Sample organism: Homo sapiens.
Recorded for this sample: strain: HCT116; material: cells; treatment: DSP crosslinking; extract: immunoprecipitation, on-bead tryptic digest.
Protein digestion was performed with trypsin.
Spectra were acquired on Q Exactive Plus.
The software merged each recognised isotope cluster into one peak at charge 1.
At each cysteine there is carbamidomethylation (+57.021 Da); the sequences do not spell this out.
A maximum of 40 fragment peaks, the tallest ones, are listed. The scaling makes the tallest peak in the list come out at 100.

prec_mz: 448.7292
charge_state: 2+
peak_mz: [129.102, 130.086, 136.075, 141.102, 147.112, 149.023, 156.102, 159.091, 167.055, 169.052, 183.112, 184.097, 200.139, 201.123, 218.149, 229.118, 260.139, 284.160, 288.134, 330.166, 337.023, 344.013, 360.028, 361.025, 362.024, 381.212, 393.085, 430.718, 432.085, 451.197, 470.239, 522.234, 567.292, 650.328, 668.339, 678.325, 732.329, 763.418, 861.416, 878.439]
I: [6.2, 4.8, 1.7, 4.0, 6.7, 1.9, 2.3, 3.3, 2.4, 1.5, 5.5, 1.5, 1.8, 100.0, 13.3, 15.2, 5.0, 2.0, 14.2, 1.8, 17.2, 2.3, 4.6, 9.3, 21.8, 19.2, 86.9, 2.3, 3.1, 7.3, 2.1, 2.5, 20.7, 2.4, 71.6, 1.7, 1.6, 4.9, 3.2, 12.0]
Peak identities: 129.102 y1-H2O, 130.086 y1-NH3, 136.075 immonium Y, 147.112 y1, 159.091 immonium W, 200.139 y2-H2O, 201.123 a2, 218.149 y2, 229.118 b2, 260.139 TW-CO internal, 288.134 TW internal, 330.166 b3, 381.212 y3, 451.197 TWY internal, 522.234 TWYA internal, 567.292 y4, 650.328 y5-H2O, 668.339 y5, 732.329 b6-H2O, 763.418 y6-H2O
Match: DLTWYAK (almost certain)
Modifications: none
Chemical formula: C43H61N9O12
Error: -0.1 ppm
Bond coverage: 5 of 6
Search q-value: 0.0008